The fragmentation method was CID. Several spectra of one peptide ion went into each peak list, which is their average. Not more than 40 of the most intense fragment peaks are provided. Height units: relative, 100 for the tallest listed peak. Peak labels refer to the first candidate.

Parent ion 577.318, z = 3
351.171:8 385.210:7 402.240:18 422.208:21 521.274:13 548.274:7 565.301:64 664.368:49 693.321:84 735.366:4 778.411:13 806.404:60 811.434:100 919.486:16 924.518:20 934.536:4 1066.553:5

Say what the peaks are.
b4 (351.171); y4-NH3 (385.210); y4 (402.240); b5 (422.208); b6 (521.274); y5-NH3 (548.274); y5 (565.301); y6 (664.368); b8 (693.321); b16++ (778.411); b9 (806.404); y7 (811.434); b10 (919.486); y8 (924.518); b11 (1066.553)

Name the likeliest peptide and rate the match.
#1 HAAAAVGDLIFVYGGLR [near certain]

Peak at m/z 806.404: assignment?
It is b9 at m/z 806.404: the first 9 residues (HAAAAVGDL), charge 1+.